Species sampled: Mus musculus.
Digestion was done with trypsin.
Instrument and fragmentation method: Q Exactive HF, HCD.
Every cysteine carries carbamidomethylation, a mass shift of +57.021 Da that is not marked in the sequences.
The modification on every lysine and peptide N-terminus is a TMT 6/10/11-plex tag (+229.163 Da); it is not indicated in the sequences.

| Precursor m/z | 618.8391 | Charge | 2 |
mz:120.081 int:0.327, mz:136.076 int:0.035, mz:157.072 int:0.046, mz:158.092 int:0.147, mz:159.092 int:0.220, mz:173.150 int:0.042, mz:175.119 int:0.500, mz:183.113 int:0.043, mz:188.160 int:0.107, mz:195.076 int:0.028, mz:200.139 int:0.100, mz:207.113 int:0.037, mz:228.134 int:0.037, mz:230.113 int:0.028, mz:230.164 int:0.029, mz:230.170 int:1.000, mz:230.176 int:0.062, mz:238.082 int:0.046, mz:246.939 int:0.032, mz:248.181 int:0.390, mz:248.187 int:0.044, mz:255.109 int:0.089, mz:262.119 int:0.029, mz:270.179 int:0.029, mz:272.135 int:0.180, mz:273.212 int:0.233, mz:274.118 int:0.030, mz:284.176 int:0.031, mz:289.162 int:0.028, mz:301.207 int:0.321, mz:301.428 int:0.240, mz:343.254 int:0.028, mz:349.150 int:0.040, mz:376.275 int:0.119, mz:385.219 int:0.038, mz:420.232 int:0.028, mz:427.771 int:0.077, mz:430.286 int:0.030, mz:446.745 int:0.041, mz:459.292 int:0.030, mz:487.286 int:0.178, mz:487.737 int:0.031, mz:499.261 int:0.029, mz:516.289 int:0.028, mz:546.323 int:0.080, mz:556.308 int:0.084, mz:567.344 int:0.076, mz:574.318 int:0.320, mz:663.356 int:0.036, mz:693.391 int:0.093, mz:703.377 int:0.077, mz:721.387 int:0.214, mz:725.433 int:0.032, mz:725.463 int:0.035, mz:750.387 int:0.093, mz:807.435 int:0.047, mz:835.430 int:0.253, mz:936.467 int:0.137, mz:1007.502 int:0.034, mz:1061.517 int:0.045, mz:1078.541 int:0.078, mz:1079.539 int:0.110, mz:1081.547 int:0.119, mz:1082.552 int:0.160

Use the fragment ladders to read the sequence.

Given a precursor m/z of 618.8391 and a charge of 2+, the neutral mass equals 1235.664 Da.

y series, C-terminal end first, starting from the mass of water plus a proton (19.018):
y1 175.119: +156.101 = R
y2 289.162: +114.043 = N
y4 516.289: +227.127 = a gap that may be A + R, or L/I + N, or Q + V (this step gives no order)
y5 663.356: +147.067 = F
y6 750.387: +87.031 = S
y7 936.467: +186.080 = W
From the last y ion to the intact peptide (MH+): 300.20 = A with the terminal +229.16

b ladder, read from the N-terminal end, beginning with a proton (1.007):
b1 301.207: +300.200 = A with the terminal +229.16
b2 487.286: +186.079 = W
b3 574.318: +87.032 = S
b4 721.387: +147.069 = F
b5 835.430: +114.043 = N
Beyond the last b ion, up to the whole peptide (MH+, less water): 383.23 = unidentified residues

Between the cleavages of b 835.430 and y 289.162, by the precursor mass: 113.09 = L/I

We match the spectrum to AWSFNINR, calculated mass 1235.661 Da. The steps do not tell L from I, so the letters chosen there are not shown by the ladders.

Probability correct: 0.99
Identified fragments:
ion	m/z
imm F	120.081
y1-NH3	158.092
imm W	159.092
y1	175.119
int NI-CO	200.139
int NI	228.134
intact tag	230.170
int FN	262.119
y2-NH3	272.135
a1	273.212
int WS	274.118
y2	289.162
b1	301.207
int SFN	349.150
y3-NH3	385.219
a2	459.292
b2	487.286
y4-NH3	499.261
y4	516.289
a3	546.323
b3-H2O	556.308
b3	574.318
y5	663.356
a4	693.391
b4-H2O	703.377
b4	721.387
y6	750.387
a5	807.435
b5	835.430
y7	936.467